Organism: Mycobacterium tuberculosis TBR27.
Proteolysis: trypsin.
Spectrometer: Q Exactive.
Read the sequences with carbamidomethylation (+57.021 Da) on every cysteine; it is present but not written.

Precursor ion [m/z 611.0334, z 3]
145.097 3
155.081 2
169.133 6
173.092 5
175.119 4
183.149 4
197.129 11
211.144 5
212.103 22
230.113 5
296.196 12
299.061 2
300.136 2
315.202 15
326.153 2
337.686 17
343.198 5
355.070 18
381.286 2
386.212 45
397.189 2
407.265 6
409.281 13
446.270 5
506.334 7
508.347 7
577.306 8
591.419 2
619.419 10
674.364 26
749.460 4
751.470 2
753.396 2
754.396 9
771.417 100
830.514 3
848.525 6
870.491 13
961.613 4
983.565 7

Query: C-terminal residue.
Arginine (R)

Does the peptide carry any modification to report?
No reportable modification.

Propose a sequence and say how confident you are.
ATGLPLPVVLVPPMALSR
Estimated probability: 99%

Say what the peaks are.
[(145.10, "a2"), (155.08, "b2-H2O"), (169.13, "int(PV-CO)"), (173.09, "b2"), (175.12, "y1"), (183.15, "int(LP-CO)"), (197.13, "int(PV)"), (211.14, "int(LP)"), (212.10, "b3-H2O"), (230.11, "b3"), (296.20, "int(PVV)"), (300.14, "int(PMA)"), (315.20, "a4"), (326.15, "int(PPM)"), (337.69, "y6 2+"), (343.20, "b4"), (386.21, "y7 2+"), (397.19, "int(PPMA)"), (407.27, "int(PLPV)"), (409.28, "int(LPVV)"), (446.27, "y4"), (506.33, "int(PLPVV)"), (508.35, "int(PVVLV)"), (577.31, "y5"), (619.42, "int(PLPVVL)"), (674.36, "y6"), (749.46, "b8"), (753.40, "y7-H2O"), (754.40, "y7-NH3"), (771.42, "y7"), (830.51, "b9-H2O"), (848.53, "b9"), (870.49, "y8"), (961.61, "b10"), (983.57, "y9")]

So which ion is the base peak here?
The annotation at m/z 771.417 is y7, which stands for the last 7 residues (PPMALSR), charge 1+.